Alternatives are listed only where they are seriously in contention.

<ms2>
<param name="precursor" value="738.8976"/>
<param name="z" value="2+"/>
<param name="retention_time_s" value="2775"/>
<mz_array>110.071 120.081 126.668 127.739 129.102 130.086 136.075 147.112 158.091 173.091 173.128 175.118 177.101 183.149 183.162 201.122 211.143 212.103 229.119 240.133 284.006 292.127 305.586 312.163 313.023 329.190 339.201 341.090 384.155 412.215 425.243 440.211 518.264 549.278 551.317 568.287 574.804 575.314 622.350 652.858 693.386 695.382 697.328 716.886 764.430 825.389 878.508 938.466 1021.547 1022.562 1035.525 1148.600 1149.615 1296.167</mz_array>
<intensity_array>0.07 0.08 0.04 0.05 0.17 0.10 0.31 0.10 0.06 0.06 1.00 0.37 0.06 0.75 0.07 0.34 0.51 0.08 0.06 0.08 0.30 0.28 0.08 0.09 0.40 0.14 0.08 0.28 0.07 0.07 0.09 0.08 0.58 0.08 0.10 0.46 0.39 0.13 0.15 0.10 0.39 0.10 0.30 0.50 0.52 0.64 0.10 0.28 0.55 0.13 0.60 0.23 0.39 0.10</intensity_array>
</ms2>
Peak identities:
y6	825.389
y8	1035.525
y8++	518.264
y4	568.287
y9++	574.804
y1	175.118
imm(Y)	136.075
y5	697.328
y7	938.466
y9	1148.600
b3	329.190
y10++	652.858
b3-NH3	312.163
b4-NH3	425.243
internal-PIQ	339.201
b2	173.091
y1-NH3	158.091
Interpretation: TARLPIQEYMVR - 0.99
PTMs: none
Formula: C65H109N19O18S
Monoisotopic mass: 1475.7919 Da
Bonds covered: 8 of 11
Source protein: tRNA methyltransferase 10 homolog B (TRMT10B, Q6PF06)
Species: Homo sapiens
Order not shown by the fragments: T1-A2, Y9-V11

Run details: Sample: Homo sapiens. Peptides were produced with trypsin as the protease. The technique used to fragment the peptides was HCD.